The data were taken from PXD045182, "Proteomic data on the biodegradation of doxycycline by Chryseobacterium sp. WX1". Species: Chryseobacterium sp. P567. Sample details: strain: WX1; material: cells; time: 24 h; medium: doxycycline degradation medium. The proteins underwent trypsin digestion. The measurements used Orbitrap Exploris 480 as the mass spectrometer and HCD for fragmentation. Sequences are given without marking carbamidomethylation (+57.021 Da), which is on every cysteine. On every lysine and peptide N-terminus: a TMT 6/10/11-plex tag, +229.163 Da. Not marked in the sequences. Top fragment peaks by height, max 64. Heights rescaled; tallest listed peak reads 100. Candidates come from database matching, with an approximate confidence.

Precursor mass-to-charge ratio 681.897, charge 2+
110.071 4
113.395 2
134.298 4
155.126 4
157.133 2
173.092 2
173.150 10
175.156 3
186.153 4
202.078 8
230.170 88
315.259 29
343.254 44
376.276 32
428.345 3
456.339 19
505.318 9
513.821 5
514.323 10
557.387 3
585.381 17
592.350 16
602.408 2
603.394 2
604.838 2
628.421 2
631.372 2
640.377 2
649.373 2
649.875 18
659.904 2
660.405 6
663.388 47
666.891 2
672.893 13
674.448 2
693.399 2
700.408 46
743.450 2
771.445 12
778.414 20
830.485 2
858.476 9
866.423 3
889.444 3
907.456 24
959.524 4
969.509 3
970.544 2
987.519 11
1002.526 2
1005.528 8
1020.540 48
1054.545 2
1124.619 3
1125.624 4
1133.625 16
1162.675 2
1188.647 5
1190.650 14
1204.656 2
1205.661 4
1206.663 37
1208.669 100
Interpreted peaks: 376.28 is y1 +K; 505.32 is y2 +E; 592.35 is y3 +S; 663.39 is y4 +A; 778.41 is y5 +D; 907.46 is y6 +E; 1020.54 is y7 +L; 343.25 is b1 +I; 456.34 is b2 +L; 585.38 is b3 +E; 700.41 is b4 +D; 771.45 is b5 +A; 858.48 is b6 +S; 987.52 is b7 +E; 889.44 is y6-H2O; 1002.53 is y7-H2O; 969.51 is b7-H2O; 315.26 is a1; 428.35 is a2; 557.39 is a3; 743.45 is a5; 830.49 is a6; 959.52 is a7; 672.89 is precursor-H2O^2; 230.17 is intact tag
Best candidate: ILEDASEK
Posterior probability: 99%
Elemental formula: C54[13C]8H105N11[15N]2O20
Monoisotopic mass: 1361.7808 Da
Intensity explained: 62%
Bond coverage: 7 of 7
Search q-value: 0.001
Precursor neutral mass: 1361.779 Da
Termini: one end was not made by the enzyme
Order not fixed by the main ion series: none